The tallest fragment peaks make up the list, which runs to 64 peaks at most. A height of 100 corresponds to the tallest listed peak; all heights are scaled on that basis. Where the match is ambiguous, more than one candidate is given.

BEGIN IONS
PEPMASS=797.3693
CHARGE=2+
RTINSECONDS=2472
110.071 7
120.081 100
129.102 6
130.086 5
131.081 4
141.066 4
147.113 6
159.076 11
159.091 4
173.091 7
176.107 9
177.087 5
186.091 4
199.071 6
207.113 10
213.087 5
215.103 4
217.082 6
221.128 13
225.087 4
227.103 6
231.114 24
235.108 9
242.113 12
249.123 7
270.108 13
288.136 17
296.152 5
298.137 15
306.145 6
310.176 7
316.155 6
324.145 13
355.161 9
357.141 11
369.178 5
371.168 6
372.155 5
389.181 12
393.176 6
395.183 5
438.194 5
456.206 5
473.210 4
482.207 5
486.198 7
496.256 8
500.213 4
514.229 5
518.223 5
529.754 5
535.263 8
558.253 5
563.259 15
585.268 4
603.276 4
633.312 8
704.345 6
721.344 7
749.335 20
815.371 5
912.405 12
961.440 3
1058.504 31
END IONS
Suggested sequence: GTFTEPEQAHWYK - firm, 99%
Molecular formula: C74H100N18O22
Error: -1.2 ppm
Intensity explained: 62%
Bond coverage: 8 of 12
Protein match: Cell wall-associated protease (wprA, A0A0B6AKP5)
Protein's organism: Priestia megaterium
Neutral mass: 1592.724 Da
Explained peaks:
  147.113 y1
  310.176 y2
  496.256 y3
  633.312 y4
  704.345 y5
  1058.504 y8
  529.754 y8^2+
  159.076 b2
  306.145 b3
  129.102 y1-H2O
  130.086 y1-NH3
  585.268 y9-H2O^2+
  141.066 b2-H2O
  288.136 b3-H2O
  389.181 b4-H2O
  518.223 b5-H2O
  131.081 a2
  221.128 int(TF-CO)
  227.103 int(EP)
  231.114 int(TF-H2O)
  249.123 int(TF)
  296.152 int(HW-CO)
  324.145 int(HW)
  355.161 int(PEQ)
  395.183 int(AHW)
  563.259 int(PEQAH)
  749.335 int(PEQAHW)
  110.071 immonium H
  120.081 immonium F
  159.091 immonium W

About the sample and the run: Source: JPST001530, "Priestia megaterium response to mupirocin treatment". The sample comes from Priestia megaterium NBRC 15308 = ATCC 14581. Conditions of this sample: strain: NBRC 15308 (ATCC 14581). Proteins were cut into peptides with trypsin. Source instrument: Q Exactive.